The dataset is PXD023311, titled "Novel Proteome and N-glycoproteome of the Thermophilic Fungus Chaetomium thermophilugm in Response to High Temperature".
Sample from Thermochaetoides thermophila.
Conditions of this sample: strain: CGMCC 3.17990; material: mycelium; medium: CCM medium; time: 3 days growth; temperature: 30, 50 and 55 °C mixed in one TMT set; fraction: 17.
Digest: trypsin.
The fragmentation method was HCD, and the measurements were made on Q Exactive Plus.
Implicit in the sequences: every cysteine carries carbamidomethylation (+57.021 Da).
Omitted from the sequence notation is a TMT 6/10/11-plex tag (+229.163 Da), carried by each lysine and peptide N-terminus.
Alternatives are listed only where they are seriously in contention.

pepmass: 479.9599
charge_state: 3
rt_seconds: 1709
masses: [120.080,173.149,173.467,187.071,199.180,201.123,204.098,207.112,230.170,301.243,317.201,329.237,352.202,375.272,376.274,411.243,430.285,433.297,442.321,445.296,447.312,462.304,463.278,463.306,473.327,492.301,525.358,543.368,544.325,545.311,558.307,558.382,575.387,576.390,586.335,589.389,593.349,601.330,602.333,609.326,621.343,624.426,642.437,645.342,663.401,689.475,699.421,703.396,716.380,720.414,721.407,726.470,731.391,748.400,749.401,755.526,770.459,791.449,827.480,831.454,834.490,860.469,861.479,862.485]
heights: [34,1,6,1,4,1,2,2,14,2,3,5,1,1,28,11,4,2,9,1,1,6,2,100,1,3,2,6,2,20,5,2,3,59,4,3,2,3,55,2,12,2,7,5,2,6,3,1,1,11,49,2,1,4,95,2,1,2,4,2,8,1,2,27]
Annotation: 376.274 [y1 +K], 463.306 [y2 +S], 576.390 [y3 +I], 689.475 [y4 +I], 317.201 [b1 +S], 430.285 [b2 +L], 545.311 [b3 +D], 602.333 [b4 +G], 749.401 [b5 +F], 862.485 [b6 +I], 445.296 [y2-H2O], 558.382 [y3-H2O], 731.391 [b5-H2O], 721.407 [a5], 834.490 [a6], 201.123 [internal IS], 120.080 [imm. F], 230.170 [cleaved tag]
Plausible peptides:
#1 SLDGFIISK (prob. 99%)
Elemental formula: C61[13C]8H114N12[15N]2O18 | Precursor error: -4.6 ppm | Intensity explained: 76% | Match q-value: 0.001 | Organism: Chaetomium thermophilum | Order taken from the database: none